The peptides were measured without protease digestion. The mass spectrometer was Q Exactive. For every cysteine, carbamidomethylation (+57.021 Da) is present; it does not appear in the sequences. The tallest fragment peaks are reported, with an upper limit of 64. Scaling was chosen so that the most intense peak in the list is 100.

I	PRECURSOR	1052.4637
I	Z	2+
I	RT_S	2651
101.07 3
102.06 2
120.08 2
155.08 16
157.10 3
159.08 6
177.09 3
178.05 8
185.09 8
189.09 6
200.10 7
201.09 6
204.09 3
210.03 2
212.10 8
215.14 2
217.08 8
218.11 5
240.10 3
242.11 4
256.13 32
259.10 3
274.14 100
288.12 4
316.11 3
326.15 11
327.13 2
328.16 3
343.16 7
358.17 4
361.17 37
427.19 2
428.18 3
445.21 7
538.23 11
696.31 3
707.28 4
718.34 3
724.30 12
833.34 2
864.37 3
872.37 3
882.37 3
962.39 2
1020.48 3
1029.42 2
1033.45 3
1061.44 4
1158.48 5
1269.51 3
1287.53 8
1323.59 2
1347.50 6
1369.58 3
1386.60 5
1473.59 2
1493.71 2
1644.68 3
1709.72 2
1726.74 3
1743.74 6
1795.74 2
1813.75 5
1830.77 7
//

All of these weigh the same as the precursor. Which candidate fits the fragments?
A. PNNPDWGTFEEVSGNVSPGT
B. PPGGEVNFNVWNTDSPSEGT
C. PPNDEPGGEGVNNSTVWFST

Which one? A, PNNPDWGTFEEVSGNVSPGT. The b and y ions that match come to 13 for A, 1 for B and 0 for C.

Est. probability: 0.99
Fragment assignments: 177.09 -> y2, 274.14 -> y3, 361.17 -> y4, 718.34 -> y8, 212.10 -> b2, 326.15 -> b3, 538.23 -> b5, 724.30 -> b6, 882.37 -> b8, 1158.48 -> b10, 1287.53 -> b11, 1386.60 -> b12, 1644.68 -> b15, 102.06 -> y1-18, 159.08 -> y2-18, 256.13 -> y3-18, 343.16 -> y4-18, 707.28 -> b6-17, 864.37 -> b8-18, 1269.51 -> b11-18, 1369.58 -> b12-17, 1726.74 -> b16-17, 1813.75 -> b17-17, 696.31 -> a6, 155.08 -> internal-PG, 157.10 -> internal-SP-28, 185.09 -> internal-SP, 242.11 -> internal-SPG, 259.10 -> internal-SGN, 327.13 -> internal-NPD, 358.17 -> internal-VSGN, 120.08 -> immonium F